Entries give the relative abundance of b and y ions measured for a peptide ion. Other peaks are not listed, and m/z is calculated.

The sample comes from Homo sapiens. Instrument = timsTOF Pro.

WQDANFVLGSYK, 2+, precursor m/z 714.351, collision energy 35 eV
310.18/84.1 (y2) | 315.15/100.0 (b2) | 397.21/80.4 (y3) | 430.17/55.1 (b3) | 454.23/80.4 (y4) | 567.31/53.3 (y5) |
615.25/97.2 (b5) | 813.45/60.7 (y7) | 927.49/54.2 (y8) | 998.53/72.9 (y9) | 1113.56/38.3 (y10)

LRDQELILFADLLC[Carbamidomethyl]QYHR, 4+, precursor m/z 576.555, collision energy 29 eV
312.18/49.7 (y2) | 382.17/4.7 (y5^2) | 385.22/39.3 (b3) | 438.71/82.2 (y6^2) | 475.24/5.2 (y3) | 491.29/46.1 (b8^2) |
495.25/33.5 (y7^2) | 513.28/56.0 (b4) | 552.77/71.7 (y8^2) | 588.28/68.1 (y9^2) | 603.30/27.2 (y4) | 642.32/56.5 (b5) |
661.82/100.0 (y10^2) | 755.40/51.9 (b6) | 763.33/58.1 (y5) | 774.90/44.5 (y12^2) | 868.49/51.3 (b7) | 876.41/38.2 (y6) |
981.57/68.6 (b8) | 989.50/16.2 (y7) | 1104.53/25.1 (y8) | 1175.56/29.3 (y9) | 1322.63/22.0 (y10)

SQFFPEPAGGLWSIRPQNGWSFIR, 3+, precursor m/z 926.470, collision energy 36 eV
216.10/68.3 (b2) | 363.17/100.0 (b3) | 510.23/88.9 (b4) | 607.29/54.8 (b5) | 730.89/63.5 (y12^2) | 736.33/69.8 (b6) |
1021.54/68.3 (y18^2) | 1134.59/65.9 (y20^2) | 1208.12/7.1 (y21^2)

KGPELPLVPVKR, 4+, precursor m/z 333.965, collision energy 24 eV
283.18/41.5 (b3) | 303.21/15.8 (y2) | 402.28/28.5 (y3) | 412.22/21.2 (b4) | 499.34/100.0 (y4) | 525.30/30.4 (b5) |
598.40/31.6 (y5) | 711.49/40.5 (y6) | 808.54/12.7 (y7)

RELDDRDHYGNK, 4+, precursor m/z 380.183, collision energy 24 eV
241.12/60.6 (y4^2) | 286.15/94.2 (b2) | 318.18/68.3 (y3) | 367.17/54.8 (y6^2) | 450.71/100.0 (b7^2) | 514.26/62.5 (b4) |
519.24/56.7 (b8^2) | 560.24/79.8 (y9^2) | 629.28/34.6 (b10^2) | 629.29/8.7 (b5)

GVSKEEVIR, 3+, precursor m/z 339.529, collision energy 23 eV
288.20/34.6 (y2) | 387.23/3.5 (y6^2) | 387.27/18.1 (y3) | 421.73/63.5 (b8^2) | 430.75/47.3 (y7^2) | 516.31/100.0 (y4) |
630.31/53.5 (b6) | 645.36/71.1 (y5) | 773.45/45.4 (y6) | 860.48/15.8 (y7)

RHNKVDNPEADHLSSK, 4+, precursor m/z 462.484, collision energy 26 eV
321.18/62.3 (y3) | 379.20/66.4 (y7^2) | 408.21/54.1 (b3) | 432.73/100.0 (b7^2) | 443.72/58.2 (y8^2) | 492.24/77.9 (y9^2) |
536.31/77.9 (b4) | 638.81/74.6 (b11^2) | 720.36/50.8 (y13^2) | 750.40/53.3 (b6) | 757.38/32.8 (y7) | 886.43/82.8 (y8)

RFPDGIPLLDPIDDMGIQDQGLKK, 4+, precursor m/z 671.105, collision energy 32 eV
392.21/100.0 (b7^2) | 445.31/41.5 (y4) | 516.26/17.6 (b4) | 573.28/42.8 (b5) | 686.36/44.7 (b6) | 688.40/27.7 (y6) |
779.40/54.7 (y14^2) | 816.46/28.3 (y7) | 836.91/66.0 (y15^2) | 848.42/39.6 (b15^2) | 893.46/86.8 (y16^2) | 896.50/42.1 (b8) |
929.54/32.7 (y8) | 950.00/22.0 (y17^2) | 986.56/47.8 (y9) | 998.52/42.8 (y18^2) | 1117.60/12.6 (y10) | 1232.63/33.3 (y11)

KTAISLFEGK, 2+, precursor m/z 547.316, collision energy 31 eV
480.25/100.0 (y4) | 593.33/53.0 (y5) | 614.39/28.8 (b6) | 680.36/20.5 (y6) | 761.46/62.9 (b7) | 793.45/37.9 (y7) |
864.48/40.9 (y8) | 965.53/79.5 (y9)